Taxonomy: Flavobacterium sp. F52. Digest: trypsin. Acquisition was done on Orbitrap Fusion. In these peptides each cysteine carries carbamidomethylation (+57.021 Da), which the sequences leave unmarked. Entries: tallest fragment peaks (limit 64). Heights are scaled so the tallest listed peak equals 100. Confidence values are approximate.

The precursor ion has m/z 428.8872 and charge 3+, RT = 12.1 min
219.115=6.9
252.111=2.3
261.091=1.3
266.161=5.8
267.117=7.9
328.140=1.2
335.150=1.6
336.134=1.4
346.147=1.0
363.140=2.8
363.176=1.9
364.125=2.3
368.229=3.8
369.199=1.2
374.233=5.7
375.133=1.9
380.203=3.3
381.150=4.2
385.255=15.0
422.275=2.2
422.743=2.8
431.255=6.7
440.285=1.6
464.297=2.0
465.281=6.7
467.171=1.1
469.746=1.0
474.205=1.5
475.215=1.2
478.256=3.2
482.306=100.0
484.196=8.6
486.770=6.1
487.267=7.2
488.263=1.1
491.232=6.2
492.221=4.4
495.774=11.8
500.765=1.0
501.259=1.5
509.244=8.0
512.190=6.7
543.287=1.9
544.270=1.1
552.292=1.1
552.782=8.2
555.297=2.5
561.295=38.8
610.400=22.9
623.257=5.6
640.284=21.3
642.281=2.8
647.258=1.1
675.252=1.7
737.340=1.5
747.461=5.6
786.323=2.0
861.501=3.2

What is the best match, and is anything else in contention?
YMENHKPPIR
Certainty: confident, 99%

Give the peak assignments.
y3 385.255
y4 482.306
y5 610.400
y6 747.461
y6^2 374.233
y7 861.501
y7^2 431.255
y8^2 495.774
y9^2 561.295
b5 675.252
y3-17 368.229
y4-18 464.297
y4-17 465.281
y7-17^2 422.743
y8-18^2 486.770
y8-17^2 487.267
y9-18^2 552.292
y9-17^2 552.782
b6-17 786.323
a2 267.117
a5 647.258
internal ME 261.091
internal HK 266.161
internal ENH-18 363.140
internal MEN 375.133
internal NHK 380.203
internal ENH 381.150
internal ENHK 509.244
internal MENH 512.190

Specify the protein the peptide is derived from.
Phenylalanine--tRNA ligase alpha subunit (pheS, A0AAC9GJ67, Flavobacterium anhuiense), residues 175 to 184.

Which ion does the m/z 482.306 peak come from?
Ion y4 is the peak at m/z 482.306: the last 4 residues (PPIR), charge 1+.